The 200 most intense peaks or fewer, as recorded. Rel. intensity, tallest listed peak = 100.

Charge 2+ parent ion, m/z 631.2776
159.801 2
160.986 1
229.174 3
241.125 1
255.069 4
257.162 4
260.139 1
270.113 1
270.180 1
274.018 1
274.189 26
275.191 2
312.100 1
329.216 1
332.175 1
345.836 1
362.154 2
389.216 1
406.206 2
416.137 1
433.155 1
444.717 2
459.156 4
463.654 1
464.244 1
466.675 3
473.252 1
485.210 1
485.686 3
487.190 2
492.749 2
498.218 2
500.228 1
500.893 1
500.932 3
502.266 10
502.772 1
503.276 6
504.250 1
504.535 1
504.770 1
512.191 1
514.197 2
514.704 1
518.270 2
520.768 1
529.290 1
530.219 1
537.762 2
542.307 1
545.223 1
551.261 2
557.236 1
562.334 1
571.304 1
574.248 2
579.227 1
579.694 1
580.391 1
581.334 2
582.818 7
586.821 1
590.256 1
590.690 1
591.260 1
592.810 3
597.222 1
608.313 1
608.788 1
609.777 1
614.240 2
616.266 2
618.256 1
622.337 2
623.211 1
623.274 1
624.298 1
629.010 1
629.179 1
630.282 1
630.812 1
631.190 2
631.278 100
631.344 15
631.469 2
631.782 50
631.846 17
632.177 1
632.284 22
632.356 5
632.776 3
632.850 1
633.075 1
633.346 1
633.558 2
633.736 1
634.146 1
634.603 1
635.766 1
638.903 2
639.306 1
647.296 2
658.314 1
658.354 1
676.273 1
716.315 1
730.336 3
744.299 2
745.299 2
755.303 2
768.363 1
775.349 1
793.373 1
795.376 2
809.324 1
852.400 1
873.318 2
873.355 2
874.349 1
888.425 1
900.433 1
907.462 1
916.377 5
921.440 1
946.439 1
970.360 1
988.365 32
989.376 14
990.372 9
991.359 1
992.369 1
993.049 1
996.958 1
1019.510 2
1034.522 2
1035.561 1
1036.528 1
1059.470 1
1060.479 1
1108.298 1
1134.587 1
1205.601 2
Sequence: C[+39.9949]DVTREEDVR (prob. 0.30)
Peak identities:
257.16 y2-17
274.19 y2
275.19 y2 iso1
389.22 y3
459.16 b4
485.69 b8-18^2
502.27 y8^2
502.77 y8^2 iso1
530.22 int. REED
551.26 y9-17^2
631.28 precursor^2
631.78 precursor^2 iso1
632.28 precursor^2 iso2
647.30 y5
744.30 b6
873.36 b7
970.36 b8-18
988.37 b8
989.38 b8 iso1
990.37 b8 iso2

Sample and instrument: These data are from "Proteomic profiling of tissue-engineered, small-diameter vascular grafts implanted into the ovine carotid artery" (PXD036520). The specimen is from Ovis aries. Enzyme: trypsin. The mass spectrometer used for acquisition was timsTOF Pro.